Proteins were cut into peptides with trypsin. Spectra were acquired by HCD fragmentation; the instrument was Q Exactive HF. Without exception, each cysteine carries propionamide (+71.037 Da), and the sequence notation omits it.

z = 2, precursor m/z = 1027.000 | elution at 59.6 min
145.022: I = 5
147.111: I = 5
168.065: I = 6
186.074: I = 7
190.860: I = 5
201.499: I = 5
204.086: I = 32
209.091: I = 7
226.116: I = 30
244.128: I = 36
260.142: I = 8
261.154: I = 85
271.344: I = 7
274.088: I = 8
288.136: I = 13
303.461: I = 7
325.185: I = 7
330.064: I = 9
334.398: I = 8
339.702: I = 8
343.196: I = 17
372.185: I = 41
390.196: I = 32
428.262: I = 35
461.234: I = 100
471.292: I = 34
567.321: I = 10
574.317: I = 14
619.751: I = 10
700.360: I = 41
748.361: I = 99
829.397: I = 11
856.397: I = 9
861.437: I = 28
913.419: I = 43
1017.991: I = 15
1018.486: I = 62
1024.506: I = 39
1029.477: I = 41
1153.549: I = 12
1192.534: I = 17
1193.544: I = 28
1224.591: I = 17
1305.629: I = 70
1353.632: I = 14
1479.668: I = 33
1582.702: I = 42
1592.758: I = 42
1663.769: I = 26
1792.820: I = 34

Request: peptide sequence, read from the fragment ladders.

For the precursor at m/z 1027.000 in charge state 2+, the neutral mass is 2051.985 Da.

With water plus a proton (19.018) as the starting point, the y ladder from the C-terminus reads:
y1 147.111: +128.093 = K
y2 261.154: +114.043 = N
y3 390.196: +129.042 = E
y4 461.234: +71.038 = A
y5 574.317: +113.083 = L/I
y6 748.361: +174.044 = C(+71.04)
y7 861.437: +113.076 = L/I
y8 1024.506: +163.069 = Y
y9 1153.549: +129.043 = E
y10 1224.591: +71.042 = A
y11 1353.632: +129.041 = E
y13 1582.702: +229.070 = a gap that fits D + N (order open)
From the last y ion to the whole peptide (MH+): 470.29 = an open gap

b ladder, starting at 1.007 for a proton, read from the N-terminus:
b? 343.196: +342.189 = a gap that fits R + W (order open)
b? 471.292: +128.096 = K
b? 700.360: +229.068 = a gap that fits D + N (order open)
b? 829.397: +129.037 = E
b? 1029.477: +200.080 = a gap that fits A + E (order open)
b? 1192.534: +163.057 = Y
b? 1305.629: +113.095 = L/I
b? 1479.668: +174.039 = C(+71.04)
b? 1592.758: +113.090 = L/I
b? 1792.820: +200.062 = a gap that fits A + E (order open)
Mass difference, last b ion to MH+ minus H2O: 242.16 = an open gap

These steps get as far as <342.189>K<229.068>EAEYLCLAENK, leaving the gaps open. I and L are not distinguished.

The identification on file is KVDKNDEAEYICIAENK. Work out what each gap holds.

342.189: KVD, 342.190 by calculation
229.068: ND, 229.070 by calculation
Total: 2051.983 Da calculated, 2051.985 Da from the precursor.

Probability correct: 0.99
Explained peaks: y1 = 147.111, y2-NH3 = 244.128, int. IC-CO = 260.142, y2 = 261.154, int. IC = 288.136, b3-H2O = 325.185, b3 = 343.196, y3-H2O = 372.185, y3 = 390.196, y4 = 461.234, b4 = 471.292, b5-H2O = 567.321, y5 = 574.317, b6 = 700.360, y6 = 748.361, b7 = 829.397, y7 = 861.437, y15++ = 913.419, parent-H2O++ = 1017.991, parent-NH3++ = 1018.486, y8 = 1024.506, b9 = 1029.477, y9 = 1153.549, b10 = 1192.534, y10 = 1224.591, b11 = 1305.629, y11 = 1353.632, b12 = 1479.668, y13 = 1582.702, b13 = 1592.758, b14 = 1663.769, b15 = 1792.820